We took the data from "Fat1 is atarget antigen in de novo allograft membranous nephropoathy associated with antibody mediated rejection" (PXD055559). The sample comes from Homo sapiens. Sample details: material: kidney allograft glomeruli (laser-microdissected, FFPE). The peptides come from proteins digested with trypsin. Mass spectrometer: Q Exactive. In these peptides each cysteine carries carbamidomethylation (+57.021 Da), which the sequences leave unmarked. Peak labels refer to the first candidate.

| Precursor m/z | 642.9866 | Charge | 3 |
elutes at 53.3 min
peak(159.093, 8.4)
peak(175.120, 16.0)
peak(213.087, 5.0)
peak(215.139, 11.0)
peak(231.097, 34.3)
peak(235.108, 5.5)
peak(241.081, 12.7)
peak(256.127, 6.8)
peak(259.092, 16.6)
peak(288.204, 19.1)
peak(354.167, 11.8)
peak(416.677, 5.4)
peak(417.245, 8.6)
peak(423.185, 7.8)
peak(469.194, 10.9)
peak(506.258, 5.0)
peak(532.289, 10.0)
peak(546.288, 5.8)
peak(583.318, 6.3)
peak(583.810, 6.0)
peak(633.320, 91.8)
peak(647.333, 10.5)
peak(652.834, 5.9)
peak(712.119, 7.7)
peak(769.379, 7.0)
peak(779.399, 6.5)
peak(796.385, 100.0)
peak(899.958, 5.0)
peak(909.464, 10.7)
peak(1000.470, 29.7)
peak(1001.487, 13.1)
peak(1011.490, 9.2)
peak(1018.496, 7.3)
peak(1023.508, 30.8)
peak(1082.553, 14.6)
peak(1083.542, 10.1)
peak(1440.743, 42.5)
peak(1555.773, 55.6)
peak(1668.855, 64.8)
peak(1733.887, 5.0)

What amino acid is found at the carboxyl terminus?
Arginine [R].

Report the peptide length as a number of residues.
Length: 15 residues.

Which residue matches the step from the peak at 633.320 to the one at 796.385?
For a gap of 163.065, the match is tyrosine (Y), with residue mass 163.063.

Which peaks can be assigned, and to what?
175.120 [y1 +R] | 288.204 [y2 +L] | 417.245 [y3 +E] | 546.288 [y4 +E] | 633.320 [y5 +S] | 796.385 [y6 +Y] | 909.464 [y7 +I] | 1023.508 [y8 +N] | 583.318 [y9 2+ +K(+14.02)] | 647.333 [y10 2+ +Q] | 1440.743 [y11 +F] | 1555.773 [y12 +D] | 1668.855 [y13 +L] | 259.092 [b2 +EE] | 1018.496 [b8] | 769.379 [y12-H2O 2+] | 241.081 [b2-H2O] | 354.167 [b3-H2O] | 469.194 [b4-H2O] | 1000.470 [b8-H2O] | 231.097 [a2] | 532.289 [internal-FQK(+14.02)N]

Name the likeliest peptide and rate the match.
EELDFQK(+14.02)NIYSEELR (prob. 90%)

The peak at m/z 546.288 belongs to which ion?
Ion y4 is the peak at m/z 546.288: the last 4 residues (EELR), charge 1+.